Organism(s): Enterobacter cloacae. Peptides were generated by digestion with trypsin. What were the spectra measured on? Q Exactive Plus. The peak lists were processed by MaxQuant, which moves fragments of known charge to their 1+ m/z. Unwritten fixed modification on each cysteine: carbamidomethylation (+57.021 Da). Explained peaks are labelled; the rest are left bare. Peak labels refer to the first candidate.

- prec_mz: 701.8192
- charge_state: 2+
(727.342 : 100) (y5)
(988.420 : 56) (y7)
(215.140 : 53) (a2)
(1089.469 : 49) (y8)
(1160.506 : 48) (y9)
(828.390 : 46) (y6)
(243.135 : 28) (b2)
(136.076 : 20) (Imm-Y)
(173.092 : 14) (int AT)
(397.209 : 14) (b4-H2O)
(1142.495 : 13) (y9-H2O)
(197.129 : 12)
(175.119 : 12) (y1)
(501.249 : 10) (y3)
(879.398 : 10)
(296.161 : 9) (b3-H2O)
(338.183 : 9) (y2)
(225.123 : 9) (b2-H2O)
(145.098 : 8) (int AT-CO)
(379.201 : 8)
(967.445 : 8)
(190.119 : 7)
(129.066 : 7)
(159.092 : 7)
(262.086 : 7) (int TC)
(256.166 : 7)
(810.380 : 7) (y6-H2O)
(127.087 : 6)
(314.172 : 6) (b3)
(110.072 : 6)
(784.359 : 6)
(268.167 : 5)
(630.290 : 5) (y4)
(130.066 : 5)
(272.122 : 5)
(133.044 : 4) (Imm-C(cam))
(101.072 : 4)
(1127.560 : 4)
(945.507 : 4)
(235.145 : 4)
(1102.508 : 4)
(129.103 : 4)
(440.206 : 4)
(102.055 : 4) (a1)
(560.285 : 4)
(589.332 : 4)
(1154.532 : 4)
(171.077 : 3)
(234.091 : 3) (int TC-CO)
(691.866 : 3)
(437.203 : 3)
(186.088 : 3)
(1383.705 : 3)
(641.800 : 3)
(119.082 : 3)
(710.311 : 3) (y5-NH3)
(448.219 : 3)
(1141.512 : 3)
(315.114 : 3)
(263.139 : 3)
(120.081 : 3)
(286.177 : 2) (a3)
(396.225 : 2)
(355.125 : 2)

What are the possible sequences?
ELATCTPEYYR
Reliability: 99%

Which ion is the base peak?
That peak, m/z 727.342, is y5: the last 5 residues (PEYYR), charge 1+.

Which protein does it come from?
Leucine--tRNA ligase (leuS, A0AB37VEQ7), residues 132 to 142 (not unique: other genes encoding it, 1).

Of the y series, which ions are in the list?
y1, y2, y3, y4, y5, y6, y7, y8 and y9.